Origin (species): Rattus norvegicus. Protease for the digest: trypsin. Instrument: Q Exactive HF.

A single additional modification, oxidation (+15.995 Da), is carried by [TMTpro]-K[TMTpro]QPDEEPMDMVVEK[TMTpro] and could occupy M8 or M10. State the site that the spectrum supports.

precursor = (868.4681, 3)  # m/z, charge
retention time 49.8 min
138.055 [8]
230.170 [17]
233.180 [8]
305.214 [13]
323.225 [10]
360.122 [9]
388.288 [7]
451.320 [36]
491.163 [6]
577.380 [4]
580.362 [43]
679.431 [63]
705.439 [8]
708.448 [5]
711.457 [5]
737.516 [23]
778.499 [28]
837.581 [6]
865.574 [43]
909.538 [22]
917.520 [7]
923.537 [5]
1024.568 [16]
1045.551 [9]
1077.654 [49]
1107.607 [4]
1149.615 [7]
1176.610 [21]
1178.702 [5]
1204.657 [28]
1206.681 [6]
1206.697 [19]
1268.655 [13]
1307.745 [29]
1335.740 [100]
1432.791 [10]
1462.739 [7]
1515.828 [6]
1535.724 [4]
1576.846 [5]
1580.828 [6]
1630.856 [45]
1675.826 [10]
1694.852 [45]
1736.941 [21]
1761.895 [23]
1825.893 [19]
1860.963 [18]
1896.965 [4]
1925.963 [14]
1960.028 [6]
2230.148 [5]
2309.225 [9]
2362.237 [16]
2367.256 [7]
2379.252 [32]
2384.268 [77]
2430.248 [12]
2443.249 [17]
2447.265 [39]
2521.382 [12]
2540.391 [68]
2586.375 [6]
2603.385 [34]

It sits on M8: [TMTpro]-K[TMTpro]QPDEEPM[Oxidation]DMVVEK[TMTpro]. M8 fits y5 at 909.538, y6 at 1024.568 and b9 at 1694.852; the alternative, M10, fails to.

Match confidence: high
Assigned peaks: 1335.740 = b6; 679.431 = y3; 1077.654 = b4; 1694.852 = b9; 1630.856 = b9-CH4SO; 865.574 = b2; 580.362 = y2; 451.320 = y1; 2603.385 = precursor; 1307.745 = a6; 1204.657 = y8-CH4SO; 778.499 = y4; 1761.895 = b10-CH4SO; 737.516 = b1; 909.538 = y5; 1825.893 = b10; 1206.697 = b5; 1860.963 = b11-CH4SO; 1024.568 = y6; 305.214 = cleaved tag; 1268.655 = y8; 1432.791 = b7; 360.122 = int PM[Oxidation]D; 1462.739 = y10-CH4SO; 1960.028 = b12-CH4SO; 1515.828 = b8-CH4SO; 491.163 = int PM[Oxidation]DM; 837.581 = a2; 1178.702 = a5; 1107.607 = y7-CH4SO